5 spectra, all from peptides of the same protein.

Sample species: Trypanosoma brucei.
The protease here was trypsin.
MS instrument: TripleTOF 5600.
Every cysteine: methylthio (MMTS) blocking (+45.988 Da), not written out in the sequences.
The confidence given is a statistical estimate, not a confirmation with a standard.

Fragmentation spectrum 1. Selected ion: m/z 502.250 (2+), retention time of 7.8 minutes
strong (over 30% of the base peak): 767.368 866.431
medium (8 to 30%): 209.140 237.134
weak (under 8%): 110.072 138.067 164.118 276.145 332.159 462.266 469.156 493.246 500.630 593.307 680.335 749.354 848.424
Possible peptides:
- HVSSMLSSR (99%)
What each peak is:
110.072 → immonium H
209.140 → a(2)
237.134 → b(2)
332.159 → y(3)-17
462.266 → y(4)
493.246 → p-18^2
593.307 → y(5)
680.335 → y(6)
749.354 → y(7)-18
767.368 → y(7)
848.424 → y(8)-18
866.431 → y(8)

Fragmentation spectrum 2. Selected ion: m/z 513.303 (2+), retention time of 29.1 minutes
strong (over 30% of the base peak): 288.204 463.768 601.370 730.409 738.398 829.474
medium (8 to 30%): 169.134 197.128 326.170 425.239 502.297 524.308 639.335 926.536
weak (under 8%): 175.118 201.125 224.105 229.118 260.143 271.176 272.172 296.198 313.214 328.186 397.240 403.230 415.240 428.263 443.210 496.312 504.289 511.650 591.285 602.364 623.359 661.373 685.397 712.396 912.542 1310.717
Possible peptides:
- VPVEVVDLR (99%)
What each peak is:
169.134 → a(2)
175.118 → y(1)
197.128 → b(2)
201.125 → int. VE-28
229.118 → int. VE
271.176 → y(2)-17
288.204 → y(2)
296.198 → b(3)
326.170 → int. PVE
328.186 → int. VEV
397.240 → a(4)
403.230 → y(3)
415.240 → y(7)^2
425.239 → b(4)
443.210 → int. EVVD
463.768 → y(8)^2
496.312 → a(5)
502.297 → y(4)
504.289 → p-18^2
524.308 → b(5)
601.370 → y(5)
602.364 → y(5) 13C
639.335 → int. PVEVVD
712.396 → y(6)-18
730.409 → y(6)
738.398 → b(7)
829.474 → y(7)
926.536 → y(8)

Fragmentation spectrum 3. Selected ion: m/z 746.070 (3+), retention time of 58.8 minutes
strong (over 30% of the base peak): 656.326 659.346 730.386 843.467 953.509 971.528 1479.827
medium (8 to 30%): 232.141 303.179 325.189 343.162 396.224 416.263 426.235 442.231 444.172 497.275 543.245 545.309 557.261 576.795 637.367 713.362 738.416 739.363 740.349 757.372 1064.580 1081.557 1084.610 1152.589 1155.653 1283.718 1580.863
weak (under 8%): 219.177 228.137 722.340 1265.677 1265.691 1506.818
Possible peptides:
- INDVDVTPVQALQLANEIAGR (99%)
What each peak is:
228.137 → b(2)
232.141 → y(2)
303.179 → y(3)
325.189 → int. PVQ
343.162 → b(3)
396.224 → int. PVQA
416.263 → y(4)
426.235 → int. TPVQ
442.231 → b(4)
444.172 → int. NDVD
545.309 → y(5)
557.261 → b(5)
637.367 → int. PVQALQ
656.326 → b(6)
659.346 → y(6)
713.362 → y(7)-17
730.386 → y(7)
739.363 → b(7)-18
740.349 → b(7)-17
757.372 → b(7)
843.467 → y(8)
953.509 → b(9)
971.528 → y(9)
1081.557 → b(10)
1084.610 → y(10)
1152.589 → b(11)
1155.653 → y(11)
1265.677 → b(12)
1265.691 → y(12)-18
1283.718 → y(12)
1479.827 → y(14)
1506.818 → b(14)
1580.863 → y(15)

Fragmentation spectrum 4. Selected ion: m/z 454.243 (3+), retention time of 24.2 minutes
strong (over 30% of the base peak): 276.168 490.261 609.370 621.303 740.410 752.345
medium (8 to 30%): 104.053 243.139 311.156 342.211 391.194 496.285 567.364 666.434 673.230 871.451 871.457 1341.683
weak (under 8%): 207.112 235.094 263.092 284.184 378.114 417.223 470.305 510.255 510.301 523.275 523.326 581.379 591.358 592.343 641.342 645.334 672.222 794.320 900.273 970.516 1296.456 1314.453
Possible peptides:
- NKVPGIMMVDTR (99%)
What each peak is:
104.053 → immonium M
235.094 → int. MM-28
243.139 → b(2)
263.092 → int. MM
276.168 → y(2)
311.156 → y(5)^2
342.211 → b(3)
391.194 → y(3)
490.261 → y(4)
496.285 → b(5)
510.255 → y(9)^2
581.379 → a(6)
591.358 → b(6)-18
592.343 → b(6)-17
609.370 → b(6)
621.303 → y(5)
740.410 → b(7)
752.345 → y(6)
871.451 → b(8)
970.516 → b(9)

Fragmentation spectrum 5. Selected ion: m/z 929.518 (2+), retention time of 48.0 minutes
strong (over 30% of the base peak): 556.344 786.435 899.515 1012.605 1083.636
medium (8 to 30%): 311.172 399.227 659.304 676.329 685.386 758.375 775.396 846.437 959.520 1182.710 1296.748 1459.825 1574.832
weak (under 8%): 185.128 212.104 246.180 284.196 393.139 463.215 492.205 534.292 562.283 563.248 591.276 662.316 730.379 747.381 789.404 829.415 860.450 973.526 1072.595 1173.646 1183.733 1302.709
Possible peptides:
- LAVDYNVALLTEPNVVK (99%)
What each peak is:
185.128 → b(2)
212.104 → int. PN
246.180 → y(2)
284.196 → b(3)
311.172 → int. PNV
393.139 → int. DYN
399.227 → b(4)
492.205 → int. VDYN
534.292 → a(5)
556.344 → y(5)
562.283 → b(5)
659.304 → b(6)-17
676.329 → b(6)
685.386 → y(6)
758.375 → b(7)-17
775.396 → b(7)
786.435 → y(7)
829.415 → b(8)-17
846.437 → b(8)
899.515 → y(8)
959.520 → b(9)
1012.605 → y(9)
1072.595 → b(10)
1083.636 → y(10)
1173.646 → b(11)
1182.710 → y(11)
1296.748 → y(12)
1302.709 → b(12)
1459.825 → y(13)
1574.832 → y(14)

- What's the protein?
  Carbamoyl phosphate synthase arginine-specific large chain (Tb05.6E7.720, Q57U86).